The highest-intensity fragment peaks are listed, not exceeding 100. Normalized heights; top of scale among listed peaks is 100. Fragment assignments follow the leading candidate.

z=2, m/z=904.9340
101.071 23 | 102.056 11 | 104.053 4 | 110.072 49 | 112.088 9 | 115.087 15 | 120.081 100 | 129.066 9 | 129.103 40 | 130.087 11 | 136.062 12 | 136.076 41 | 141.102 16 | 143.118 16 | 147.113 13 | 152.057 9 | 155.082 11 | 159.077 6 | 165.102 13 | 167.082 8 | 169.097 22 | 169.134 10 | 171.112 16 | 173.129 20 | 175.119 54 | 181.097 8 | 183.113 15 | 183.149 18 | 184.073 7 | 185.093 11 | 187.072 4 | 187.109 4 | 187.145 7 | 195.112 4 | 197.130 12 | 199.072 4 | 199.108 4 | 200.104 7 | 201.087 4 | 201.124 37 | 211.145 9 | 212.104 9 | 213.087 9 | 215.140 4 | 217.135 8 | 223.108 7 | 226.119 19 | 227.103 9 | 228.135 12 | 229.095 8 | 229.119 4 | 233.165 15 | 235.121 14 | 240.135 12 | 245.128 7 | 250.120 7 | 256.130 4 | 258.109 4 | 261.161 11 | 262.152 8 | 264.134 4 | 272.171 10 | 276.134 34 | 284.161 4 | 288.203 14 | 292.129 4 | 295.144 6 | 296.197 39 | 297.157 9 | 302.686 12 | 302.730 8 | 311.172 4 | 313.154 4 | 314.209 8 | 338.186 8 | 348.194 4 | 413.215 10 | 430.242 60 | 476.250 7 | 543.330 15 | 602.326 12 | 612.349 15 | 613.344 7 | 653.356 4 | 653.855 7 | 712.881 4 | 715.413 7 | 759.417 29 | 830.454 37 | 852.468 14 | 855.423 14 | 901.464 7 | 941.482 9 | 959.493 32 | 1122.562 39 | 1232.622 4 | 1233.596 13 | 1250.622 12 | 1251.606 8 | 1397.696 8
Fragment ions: 101.071 -> imm. Q | 102.056 -> imm. E | 104.053 -> imm. M | 110.072 -> imm. H | 112.088 -> imm. R-NH3 | 171.112 -> a(2) | 175.119 -> y(1) | 181.097 -> b(2)-H2O | 199.108 -> b(2) | 288.203 -> y(2) | 602.326 -> y(5) | 715.413 -> y(6) | 852.468 -> y(7)
Ranking:
- TPM[+15.9949]APAQEDHIANEIR [90%]
Elemental formula: C75H121N23O27S
Calculated monoisotopic mass: 1807.8523 Da
Mass error: +0.6 ppm
Share of listed intensity explained: 16%
Protein match: Pre-mRNA-splicing factor cef-1 (cef-1, Q7SAF6)
Species: Neurospora crassa
Precursor neutral mass: 1807.853 Da

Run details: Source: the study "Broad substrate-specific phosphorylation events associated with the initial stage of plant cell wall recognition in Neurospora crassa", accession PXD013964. The biological material was derived from Neurospora crassa. Sample details: strain: FGSC 2489; genotype: wild type; medium: Vogel's salts, pre-grown on 2% sucrose; treatment: D-glucose; dose: 2 mM; time: 2 minute; extract: IMAC phosphopeptide enrichment. Protein cleavage by trypsin. Analysis was carried out on Q Exactive.